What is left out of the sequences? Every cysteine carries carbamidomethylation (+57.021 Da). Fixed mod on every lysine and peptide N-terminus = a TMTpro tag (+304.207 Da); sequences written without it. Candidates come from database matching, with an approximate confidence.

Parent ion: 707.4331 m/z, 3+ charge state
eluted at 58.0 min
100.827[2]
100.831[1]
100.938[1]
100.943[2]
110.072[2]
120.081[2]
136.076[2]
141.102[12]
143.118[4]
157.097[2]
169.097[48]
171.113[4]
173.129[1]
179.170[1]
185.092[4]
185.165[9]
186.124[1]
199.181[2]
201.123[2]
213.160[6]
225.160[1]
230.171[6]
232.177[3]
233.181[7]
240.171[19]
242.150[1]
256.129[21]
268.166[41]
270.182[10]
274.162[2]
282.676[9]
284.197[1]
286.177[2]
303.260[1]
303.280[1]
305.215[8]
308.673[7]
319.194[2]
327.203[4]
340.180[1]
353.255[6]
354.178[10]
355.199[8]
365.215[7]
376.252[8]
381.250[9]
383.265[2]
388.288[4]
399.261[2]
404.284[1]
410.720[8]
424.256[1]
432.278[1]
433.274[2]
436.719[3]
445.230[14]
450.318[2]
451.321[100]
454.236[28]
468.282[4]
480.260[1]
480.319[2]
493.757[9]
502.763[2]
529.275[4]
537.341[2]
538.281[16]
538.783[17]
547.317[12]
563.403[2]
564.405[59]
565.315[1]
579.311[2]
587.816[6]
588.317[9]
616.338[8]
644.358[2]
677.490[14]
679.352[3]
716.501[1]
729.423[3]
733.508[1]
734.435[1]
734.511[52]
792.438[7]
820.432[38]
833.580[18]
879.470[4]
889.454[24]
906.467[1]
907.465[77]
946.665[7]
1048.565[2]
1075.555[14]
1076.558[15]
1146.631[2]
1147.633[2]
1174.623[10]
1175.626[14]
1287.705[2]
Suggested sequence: AGNCLSPAVIVGLLK
ID confidence: 99%
Not ruled out: nothing close
Mods: only the fixed ones | Chemical formula: C83[13C]14H168N20[15N]4O25S | Precursor error: +4.3 ppm | Share of listed intensity explained: 72% | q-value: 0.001 | Protein match: D-3-phosphoglycerate dehydrogenase (PHGDH, O43175) | Location: 366-380 | Observed mass: 2119.277 Da | Specificity: one end was not made by the enzyme
Matched peaks:
141.102 int(PA-CO)
143.118 int(AV-CO)
157.097 int(VG)
169.097 int(PA)
171.113 int(AV)
173.129 int(LS-CO)
185.092 int(SP)
185.165 int(VI-CO)
201.123 int(LS)
213.160 int(VI)
256.129 int(SPA)
268.166 int(PAV)
270.182 int(IVG)
284.197 int(AVI)
305.215 intact tag
355.199 int(SPAV)
376.252 b1
381.250 int(PAVI)
383.265 int(AVIV)
433.274 b2
451.321 y1
480.319 int(PAVIV)
537.341 int(PAVIVG)
547.317 b3
564.405 y2
677.490 y3
716.501 y4-H2O
734.511 y4
792.438 a5
820.432 b5
833.580 y5
879.470 a6
889.454 b6-H2O
907.465 b6
946.665 y6
1075.555 b8
1076.558 b8 13C
1146.631 a9
1147.633 a9 13C
1174.623 b9
1175.626 b9 13C
1287.705 b10

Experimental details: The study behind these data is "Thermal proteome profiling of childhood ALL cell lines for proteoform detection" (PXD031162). The specimen is from Homo sapiens. Recorded for this sample: material: cells; health: childhood B cell precursor acute lymphoblastic leukemia; extract: soluble protein after heat treatment; fraction: 56. The protease used was trypsin. Recorded with HCD fragmentation (instrument: Q Exactive HF).